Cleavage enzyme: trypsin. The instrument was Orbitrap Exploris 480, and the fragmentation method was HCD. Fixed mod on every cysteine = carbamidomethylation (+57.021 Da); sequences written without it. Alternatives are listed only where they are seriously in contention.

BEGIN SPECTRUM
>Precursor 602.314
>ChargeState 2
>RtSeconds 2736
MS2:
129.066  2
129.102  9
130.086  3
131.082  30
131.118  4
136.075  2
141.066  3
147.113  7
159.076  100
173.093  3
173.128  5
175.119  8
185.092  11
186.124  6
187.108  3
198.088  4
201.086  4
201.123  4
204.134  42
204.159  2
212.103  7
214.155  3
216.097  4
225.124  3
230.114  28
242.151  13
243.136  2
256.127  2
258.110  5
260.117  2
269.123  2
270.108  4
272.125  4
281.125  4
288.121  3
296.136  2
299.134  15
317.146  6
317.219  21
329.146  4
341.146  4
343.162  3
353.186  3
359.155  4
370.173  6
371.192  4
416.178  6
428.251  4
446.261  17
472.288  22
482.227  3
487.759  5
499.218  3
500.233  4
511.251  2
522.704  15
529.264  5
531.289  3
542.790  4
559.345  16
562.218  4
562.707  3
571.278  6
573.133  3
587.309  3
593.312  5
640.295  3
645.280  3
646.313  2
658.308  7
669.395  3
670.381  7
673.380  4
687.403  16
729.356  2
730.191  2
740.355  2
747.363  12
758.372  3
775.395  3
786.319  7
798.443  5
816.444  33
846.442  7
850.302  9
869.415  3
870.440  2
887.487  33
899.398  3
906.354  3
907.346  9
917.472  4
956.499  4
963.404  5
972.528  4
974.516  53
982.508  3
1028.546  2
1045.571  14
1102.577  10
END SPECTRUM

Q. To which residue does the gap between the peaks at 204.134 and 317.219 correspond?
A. The distance between the peaks is 113.085, which fits the residue mass of leucine or isoleucine (L/I), 113.084.

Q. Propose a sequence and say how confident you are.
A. {"TGASAEQIEIGK": 0.99}

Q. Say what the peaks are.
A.
ion	m/z
int. GA	129.066
y1-H2O	129.102
y1-NH3	130.086
a2	131.082
b2-H2O	141.066
y1	147.113
b2	159.076
int. AE-CO	173.093
y2-H2O	186.124
y2-NH3	187.108
int. GAS-H2O	198.088
int. AE	201.086
y2	204.134
b3-H2O	212.103
int. QI-CO	214.155
int. GAS	216.097
int. IE-H2O	225.124
b3	230.114
int. QI	242.151
int. IE	243.136
int. EQ	258.110
int. SAE-H2O	270.108
int. SAE	288.121
b4-H2O	299.134
b4	317.146
y3	317.219
int. AEQ	329.146
int. ASAE	359.155
b5-H2O	370.173
int. EQI	371.192
int. SAEQ	416.178
y4-H2O	428.251
y4	446.261
y9++	487.759
b6-H2O	499.218
int. EQIE	500.233
y11-H2O++	542.790
y5	559.345
parent-H2O++	593.312
b7	645.280
y6-H2O	669.395
y6-NH3	670.381
y6	687.403
b8-H2O	740.355
b8	758.372
y7-H2O	798.443
y7	816.444
y8	887.487
y9-H2O	956.499
y9	974.516
y11	1102.577

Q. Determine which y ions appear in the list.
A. y1, y2, y3, y4, y5, y6, y7, y8, y9 and y11.

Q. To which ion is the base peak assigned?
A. m/z 159.076, ion b2, the first 2 residues (TG), charge 1+.